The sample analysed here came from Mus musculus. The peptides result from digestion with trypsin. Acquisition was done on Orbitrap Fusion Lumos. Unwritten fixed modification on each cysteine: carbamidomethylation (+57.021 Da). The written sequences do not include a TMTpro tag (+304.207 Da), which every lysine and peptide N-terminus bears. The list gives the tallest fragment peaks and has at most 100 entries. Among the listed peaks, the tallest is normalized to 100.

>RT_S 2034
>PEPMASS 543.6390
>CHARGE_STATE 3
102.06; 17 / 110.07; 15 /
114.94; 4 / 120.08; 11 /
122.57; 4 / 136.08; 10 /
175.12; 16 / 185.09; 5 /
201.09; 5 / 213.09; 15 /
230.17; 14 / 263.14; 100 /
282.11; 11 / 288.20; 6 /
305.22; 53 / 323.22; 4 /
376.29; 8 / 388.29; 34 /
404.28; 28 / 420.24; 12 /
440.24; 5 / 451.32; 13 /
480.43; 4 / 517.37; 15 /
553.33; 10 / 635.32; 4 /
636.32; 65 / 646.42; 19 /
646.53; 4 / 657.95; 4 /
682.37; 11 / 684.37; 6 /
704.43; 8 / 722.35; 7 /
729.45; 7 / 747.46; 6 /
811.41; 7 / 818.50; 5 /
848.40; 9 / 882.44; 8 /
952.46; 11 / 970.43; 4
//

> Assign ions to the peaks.
175.12 y1 +R; 440.24 y3 +QH; 553.33 y4 +I; 682.37 y5 +E; 811.41 y6 +E; 882.44 y7 +A; 404.28 b1 +V; 517.37 b2 +L; 646.42 b3 +E; 747.46 b4 +T; 818.50 b5 +A; 729.45 b4-H2O; 376.29 a1; 102.06 Imm-E; 110.07 Imm-H; 305.22 intact tag

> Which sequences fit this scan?
* VLETAEEIQHR: 99%

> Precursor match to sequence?
From the calculated m/z, 543.6358, an error of +6.0 ppm follows.